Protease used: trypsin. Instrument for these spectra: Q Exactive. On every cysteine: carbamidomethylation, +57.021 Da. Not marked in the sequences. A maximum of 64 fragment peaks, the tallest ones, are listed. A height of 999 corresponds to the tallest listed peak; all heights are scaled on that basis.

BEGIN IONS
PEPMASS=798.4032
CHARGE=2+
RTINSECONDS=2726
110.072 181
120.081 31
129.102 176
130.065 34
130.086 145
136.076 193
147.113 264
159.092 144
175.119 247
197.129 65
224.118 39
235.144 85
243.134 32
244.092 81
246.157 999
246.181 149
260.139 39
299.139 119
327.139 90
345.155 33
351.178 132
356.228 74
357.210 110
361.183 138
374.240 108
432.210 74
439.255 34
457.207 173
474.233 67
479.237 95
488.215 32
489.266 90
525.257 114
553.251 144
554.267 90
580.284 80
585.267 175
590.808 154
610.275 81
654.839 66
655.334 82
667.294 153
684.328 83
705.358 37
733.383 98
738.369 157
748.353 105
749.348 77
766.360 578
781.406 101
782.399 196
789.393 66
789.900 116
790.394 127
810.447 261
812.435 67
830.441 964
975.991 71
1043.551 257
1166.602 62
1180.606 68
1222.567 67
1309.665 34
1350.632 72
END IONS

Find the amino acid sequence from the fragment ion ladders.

The precursor appears at m/z 798.4032 with charge 2+; its neutral mass is 1594.792 Da.

Here is the y series, read from the C-terminus and starting from water plus a proton (19.018):
y1 147.113: +128.095 = K
y2 246.181: +99.068 = V
y3 374.240: +128.059 = Q
y4 489.266: +115.026 = D
y6 733.383: +244.117 = perhaps F + P, or L/I + M (order unknown)
y7 830.441: +97.058 = P
y(n) 1043.551: +213.110 = perhaps G + R, or N + V (order unknown)
y(n) 1180.606: +137.055 = H
Step from the final y ion to the whole peptide (MH+): 415.19 = a gap, left open

For the b series, read from the N-terminus and start from a proton (1.007):
b(n) 345.155: +344.148 = a gap, left open
b(n) 553.251: +208.096 = perhaps A + H (order unknown)
b(n) 610.275: +57.024 = G
b(n) 667.294: +57.019 = G
b(n) 766.360: +99.066 = V
b(n) 1222.567: +456.207 = a gap, left open
b(n) 1350.632: +128.065 = Q
Final b -> MH+ less water: 227.16 = perhaps A + R, or K + V (order unknown)

Joining the ladders at b 345.155 and y 1180.606: 71.05 = A

From these steps alone: <gap 344.148>AHGGVP<gap 244.117>DQVK.

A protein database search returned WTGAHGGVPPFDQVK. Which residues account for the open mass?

344.148 = WTG (calculated 344.148)
244.117 = PF (calculated 244.121)
Total: 1594.789 Da calculated, 1594.792 Da from the precursor.

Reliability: almost certain, 99%
Fragment assignments:
110.072	Imm-H
120.081	Imm-F
129.102	y1-H2O
130.086	y1-NH3
147.113	y1
159.092	Imm-W
197.129	internal VP
244.092	internal DQ
246.181	y2
260.139	a2
345.155	b3
351.178	internal HGGV
356.228	y3-H2O
357.210	y3-NH3
374.240	y3
432.210	b9++
457.207	internal PPFD
488.215	internal PFDQ
489.266	y4
525.257	a5
553.251	b5
554.267	b11++
585.267	internal PPFDQ
590.808	y11++
610.275	b6
654.839	y13++
667.294	b7
705.358	y14++
733.383	y6
738.369	a8
748.353	b8-H2O
766.360	b8
789.393	p-H2O++
789.900	p-H2O++ isotope
812.435	y7-H2O
830.441	y7
1043.551	y10
1180.606	y11
1222.567	b12
1350.632	b13